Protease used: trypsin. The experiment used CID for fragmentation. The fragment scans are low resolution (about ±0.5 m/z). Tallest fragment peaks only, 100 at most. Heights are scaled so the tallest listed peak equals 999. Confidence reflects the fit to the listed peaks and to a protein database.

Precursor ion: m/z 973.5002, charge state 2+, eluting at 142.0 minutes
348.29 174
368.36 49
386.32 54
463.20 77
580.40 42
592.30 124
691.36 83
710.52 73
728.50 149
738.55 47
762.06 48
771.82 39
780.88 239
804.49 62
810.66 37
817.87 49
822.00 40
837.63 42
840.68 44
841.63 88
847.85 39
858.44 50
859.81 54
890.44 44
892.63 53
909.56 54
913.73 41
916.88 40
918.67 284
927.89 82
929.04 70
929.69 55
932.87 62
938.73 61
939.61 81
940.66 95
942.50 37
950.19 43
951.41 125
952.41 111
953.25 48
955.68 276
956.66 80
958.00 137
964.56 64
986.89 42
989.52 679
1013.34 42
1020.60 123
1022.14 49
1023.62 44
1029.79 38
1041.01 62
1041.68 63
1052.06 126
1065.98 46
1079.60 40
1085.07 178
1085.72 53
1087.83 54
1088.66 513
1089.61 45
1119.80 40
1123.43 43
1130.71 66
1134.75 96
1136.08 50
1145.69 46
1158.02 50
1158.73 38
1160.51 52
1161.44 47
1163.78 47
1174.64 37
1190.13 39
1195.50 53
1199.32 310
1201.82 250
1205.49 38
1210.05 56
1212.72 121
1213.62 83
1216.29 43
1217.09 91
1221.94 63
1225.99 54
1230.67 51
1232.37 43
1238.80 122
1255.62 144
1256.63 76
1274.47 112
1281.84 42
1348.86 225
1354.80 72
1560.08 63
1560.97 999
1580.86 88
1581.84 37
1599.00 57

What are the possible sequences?
QSGLPDFLVANLVEDYR(+10.01), probability 99%

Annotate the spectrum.
y2 = 348.29, y3 = 463.20, y4 = 592.30, y5 = 691.36, y6 = 804.49, y7 = 918.67, y8 = 989.52, y9 = 1088.66, y10 = 1201.82, y11 = 1348.86, y13 = 1560.97, y13(2+) = 780.88, b4 = 386.32, b8 = 858.44, b12 = 1255.62, b13 = 1354.80, b15 = 1599.00, b4-H2O = 368.36, b6-H2O = 580.40, b7-NH3 = 728.50, b8-H2O = 840.68, b8-NH3 = 841.63, b9-H2O = 939.61, b9-NH3 = 940.66, b12-NH3 = 1238.80, b15-H2O = 1580.86, y9+i = 1089.61, b12+i = 1256.63